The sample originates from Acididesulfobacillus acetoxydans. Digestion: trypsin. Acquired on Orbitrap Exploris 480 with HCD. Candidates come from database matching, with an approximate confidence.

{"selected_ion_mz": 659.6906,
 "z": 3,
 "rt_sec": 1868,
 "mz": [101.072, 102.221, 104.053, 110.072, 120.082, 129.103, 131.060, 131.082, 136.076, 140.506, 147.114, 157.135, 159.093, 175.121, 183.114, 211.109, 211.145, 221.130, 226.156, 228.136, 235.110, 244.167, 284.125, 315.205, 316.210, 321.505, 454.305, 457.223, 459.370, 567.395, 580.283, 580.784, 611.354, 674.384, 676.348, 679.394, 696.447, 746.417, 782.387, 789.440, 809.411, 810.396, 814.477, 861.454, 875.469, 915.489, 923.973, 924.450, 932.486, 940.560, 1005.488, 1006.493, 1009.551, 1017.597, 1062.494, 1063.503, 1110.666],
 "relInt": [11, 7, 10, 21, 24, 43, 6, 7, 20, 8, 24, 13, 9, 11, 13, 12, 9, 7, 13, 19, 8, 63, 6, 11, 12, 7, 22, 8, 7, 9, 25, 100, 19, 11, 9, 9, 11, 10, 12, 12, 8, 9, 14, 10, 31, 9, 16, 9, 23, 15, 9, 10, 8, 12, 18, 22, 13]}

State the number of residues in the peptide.
The peptide is 18 residues long.

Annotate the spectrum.
101.072  Imm-Q
104.053  Imm-M
110.072  Imm-H
129.103  y1-H2O
147.114  y1
211.109  b2-NH3
226.156  y2-H2O
228.136  b2
244.167  y2
454.305  y4
567.395  y5
789.440  y14++
875.469  y16++
923.973  y17-NH3++
932.486  y17++
940.560  y8
1110.666  y10

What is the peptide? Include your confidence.
* LNGDTQTHGIMIELPLPK: firm

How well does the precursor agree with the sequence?
With a calculated m/z of 659.6873, the error comes to +5.0 ppm.

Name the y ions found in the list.
y1, y2, y4, y5, y8, y10, y14, y16 and y17.

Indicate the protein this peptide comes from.
Bifunctional protein FolD (folD, A0A8S0WGR9), residues 84 to 101.

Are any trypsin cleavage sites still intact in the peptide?
It has none.